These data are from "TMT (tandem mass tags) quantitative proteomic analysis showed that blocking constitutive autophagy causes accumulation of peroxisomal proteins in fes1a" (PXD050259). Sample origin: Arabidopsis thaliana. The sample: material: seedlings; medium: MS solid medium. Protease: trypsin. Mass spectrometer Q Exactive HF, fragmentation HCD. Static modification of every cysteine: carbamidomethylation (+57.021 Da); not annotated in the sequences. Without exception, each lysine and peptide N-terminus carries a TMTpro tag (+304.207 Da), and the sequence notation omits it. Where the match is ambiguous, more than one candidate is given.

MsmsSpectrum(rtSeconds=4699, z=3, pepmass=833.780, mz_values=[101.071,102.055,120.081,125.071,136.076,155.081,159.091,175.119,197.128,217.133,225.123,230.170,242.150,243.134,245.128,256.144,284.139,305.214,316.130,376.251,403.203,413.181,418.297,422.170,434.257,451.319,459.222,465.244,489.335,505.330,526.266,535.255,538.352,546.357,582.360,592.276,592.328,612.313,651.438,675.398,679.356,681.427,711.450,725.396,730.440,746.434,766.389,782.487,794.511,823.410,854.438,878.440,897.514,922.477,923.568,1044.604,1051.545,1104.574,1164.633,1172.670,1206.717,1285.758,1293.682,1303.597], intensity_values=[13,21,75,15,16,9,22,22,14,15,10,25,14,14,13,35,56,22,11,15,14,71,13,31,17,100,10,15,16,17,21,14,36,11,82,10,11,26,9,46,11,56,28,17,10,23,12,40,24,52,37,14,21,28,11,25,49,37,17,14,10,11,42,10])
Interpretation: EGTSSGVELEPWEIVMK, probability 0.99
Calculated mass: 2498.3224 Da
Matched intensity: 34%
Bonds covered: 10 of 16
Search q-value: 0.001
Neutral mass: 2498.318 Da
Fragment assignments:
451.319: y1+
582.360: y2+
681.427: y3+
794.511: y4+
434.257: b1+
592.328: b3+
679.356: b4+
766.389: b5+
823.410: b6+
922.477: b7+
413.181: internal EPW
526.266: internal LEPW
102.055: imm E
159.091: imm W
305.214: whole tag